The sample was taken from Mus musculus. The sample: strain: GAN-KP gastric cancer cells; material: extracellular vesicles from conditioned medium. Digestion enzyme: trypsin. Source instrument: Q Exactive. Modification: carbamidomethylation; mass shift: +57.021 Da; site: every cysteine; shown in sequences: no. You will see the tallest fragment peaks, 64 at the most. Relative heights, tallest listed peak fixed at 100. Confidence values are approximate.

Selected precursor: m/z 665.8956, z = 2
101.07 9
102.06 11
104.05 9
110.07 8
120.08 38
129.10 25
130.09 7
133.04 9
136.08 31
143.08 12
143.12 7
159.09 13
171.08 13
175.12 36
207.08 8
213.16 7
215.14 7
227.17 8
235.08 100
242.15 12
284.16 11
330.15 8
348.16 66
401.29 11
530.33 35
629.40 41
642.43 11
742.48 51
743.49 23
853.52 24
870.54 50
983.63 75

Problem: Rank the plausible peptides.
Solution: {"M(ox)SLLQLVEILR": 0.99}

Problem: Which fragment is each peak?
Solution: 175.12 [y1+]; 401.29 [y3+]; 530.33 [y4+]; 629.40 [y5+]; 742.48 [y6+]; 870.54 [y7+]; 983.63 [y8+]; 235.08 [b2+]; 348.16 [b3+]; 853.52 [y7-NH3+]; 171.08 [b2-CH4SO+]; 284.16 [b3-CH4SO+]; 330.15 [b3-H2O+]; 207.08 [a2+]; 213.16 [internal LV]; 227.17 [internal LL]; 242.15 [internal LQ]; 101.07 [Imm-Q]; 102.06 [Imm-E]; 104.05 [Imm-M]

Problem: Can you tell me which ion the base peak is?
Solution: The signal at m/z 235.08 is annotated b2+: the first 2 residues (MS), charge 1+.

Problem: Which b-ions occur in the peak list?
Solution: b2 and b3.

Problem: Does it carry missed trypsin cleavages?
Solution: Missed sites: 0.

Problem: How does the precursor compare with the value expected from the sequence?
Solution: The error is +5.7 ppm, given a calculated m/z of 665.8918.